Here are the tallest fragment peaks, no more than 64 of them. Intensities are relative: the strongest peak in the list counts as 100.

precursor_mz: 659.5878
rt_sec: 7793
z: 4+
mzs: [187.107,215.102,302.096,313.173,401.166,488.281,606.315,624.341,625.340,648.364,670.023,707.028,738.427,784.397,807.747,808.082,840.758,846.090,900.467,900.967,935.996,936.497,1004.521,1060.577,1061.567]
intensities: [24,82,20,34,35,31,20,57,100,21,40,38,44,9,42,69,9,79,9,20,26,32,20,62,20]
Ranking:
1. VDADVQHATSLNHSATHLLHEALR, probability 90%
Modifications: none
Elemental formula: C112H179N37O37
Explained intensity: 78%
Protein match: Alanine--tRNA ligase (alaS, Q88EI8)
Location: 550-573
Observed mass: 2634.322 Da
Fragment matches: 488.281 = y4, 625.340 = y5, 313.173 = y5^2, 738.427 = y6, 624.341 = y11^2, 935.996 = y17^2, 1004.521 = y18^2, 670.023 = y18^3, 807.747 = y22^3, 846.090 = y23^3, 215.102 = b2, 401.166 = b4, 187.107 = a2, 302.096 = internal DAD, 808.082 = y22^3 iso1, 936.497 = y17^2 iso1

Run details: Species of origin: Pseudomonas putida KT2440. The sample: strain: PaW85 (KT2440 isogenic); material: whole cells; genotype: wild type; medium: M9 glucose + casamino acids; time: mid-log phase. Enzyme used for proteolysis: trypsin. The data come from LTQ Orbitrap XL.